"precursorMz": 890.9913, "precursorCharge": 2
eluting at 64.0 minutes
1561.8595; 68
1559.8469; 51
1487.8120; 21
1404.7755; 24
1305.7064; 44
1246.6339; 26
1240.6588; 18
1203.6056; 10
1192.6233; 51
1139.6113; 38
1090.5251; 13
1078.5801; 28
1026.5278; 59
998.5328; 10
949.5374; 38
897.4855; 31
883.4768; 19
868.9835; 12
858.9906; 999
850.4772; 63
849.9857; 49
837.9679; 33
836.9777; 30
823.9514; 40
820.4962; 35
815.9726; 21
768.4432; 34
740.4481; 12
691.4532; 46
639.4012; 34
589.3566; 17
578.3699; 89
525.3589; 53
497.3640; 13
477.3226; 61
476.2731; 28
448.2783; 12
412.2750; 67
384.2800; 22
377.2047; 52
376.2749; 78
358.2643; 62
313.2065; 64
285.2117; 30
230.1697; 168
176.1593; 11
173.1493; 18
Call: (tmt)-M(ox)VLNEEEITTK(tmt) 99%
Error: -0.8 ppm
Intensity explained: 78%
Bond coverage: 10 of 10
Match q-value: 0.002
Precursor neutral mass: 1779.968 Da
Peak assignments: 230.1697 = whole tag, 358.2643 = y1-H2O, 376.2749 = y1, 377.2047 = b1, 412.2750 = b2-CH4SO, 448.2783 = a2, 476.2731 = b2, 477.3226 = y2, 525.3589 = b3-CH4SO, 578.3699 = y3, 589.3566 = b3, 639.4012 = b4-CH4SO, 691.4532 = y4, 768.4432 = b5-CH4SO, 820.4962 = y5, 858.9906 = prec-CH4SO++, 897.4855 = b6-CH4SO, 949.5374 = y6, 1026.5278 = b7-CH4SO, 1078.5801 = y7, 1090.5251 = b7, 1139.6113 = b8-CH4SO, 1192.6233 = y8, 1203.6056 = b8, 1240.6588 = b9-CH4SO, 1305.7064 = y9, 1404.7755 = y10

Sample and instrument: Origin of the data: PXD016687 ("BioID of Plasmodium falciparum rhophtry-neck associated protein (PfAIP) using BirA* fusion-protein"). The sample was obtained from Plasmodium falciparum. The study characterises the rhoptry protein ARO and its interacting protein AIP in Plasmodium falciparum and their role in red blood cell invasion. Proximity biotinylation (DiQ-BioID) was used: parasites expressing PfAIP-2xFKBP-GFP and a mCherry-FRB-BirA* ligase were split into rapalog-treated and untreated cultures, biotinylated proteins were enriched and compared by TMT labelling. Recorded for this sample: material: schizont-infected erythrocytes; genotype: PfAIP-2xFKBP-GFP with mCherry-FRB-BirA* ligase; extract: streptavidin enrichment of biotinylated proteins; method: TMT labelling, nanoLC-MS/MS Q Exactive Plus, positive DDA; mixed samples: rapalog-treated and untreated. The protease here was trypsin.